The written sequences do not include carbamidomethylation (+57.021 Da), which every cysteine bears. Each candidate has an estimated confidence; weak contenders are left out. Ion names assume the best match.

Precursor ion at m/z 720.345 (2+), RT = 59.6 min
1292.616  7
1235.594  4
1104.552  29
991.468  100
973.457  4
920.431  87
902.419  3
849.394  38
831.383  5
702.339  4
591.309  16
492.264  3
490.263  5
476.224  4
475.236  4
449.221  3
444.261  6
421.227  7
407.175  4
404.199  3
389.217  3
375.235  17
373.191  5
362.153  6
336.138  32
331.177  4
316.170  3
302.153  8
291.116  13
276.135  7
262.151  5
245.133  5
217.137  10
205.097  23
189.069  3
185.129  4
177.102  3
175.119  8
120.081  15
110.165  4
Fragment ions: [(991.468, "y9"), (920.431, "y8"), (336.138, "b3"), (1104.552, "y10"), (205.097, "b2"), (375.235, "y3"), (591.309, "y5"), (120.081, "Imm-F"), (217.137, "internal-ML-CO"), (302.153, "internal-GML"), (175.119, "y1"), (421.227, "a4"), (1292.616, "y12"), (373.191, "internal-GMLA"), (490.263, "y4"), (262.151, "y2"), (245.133, "internal-ML"), (973.457, "y9-H2O"), (185.129, "internal-LA"), (1235.594, "y11"), (449.221, "b4"), (902.419, "y8-H2O"), (189.069, "internal-GM"), (177.102, "a2"), (316.170, "internal-MLA")]
Best hit: FGMLAAEETDLSR 99%
Modified residues: none; Calculated mass: 1438.6762 Da; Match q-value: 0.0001; Source protein: Chemotaxis protein CheW (GQ588_11655, A0A857DJZ3); Location: 62-74; Precursor neutral mass: 1438.675 Da; Stretches of unproven order: A6-E8

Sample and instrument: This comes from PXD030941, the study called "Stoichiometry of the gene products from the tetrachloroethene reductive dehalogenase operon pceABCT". Species: Dehalobacter restrictus. Proteolytic enzyme: trypsin. Spectra were recorded on Orbitrap Exploris 480 using HCD fragmentation.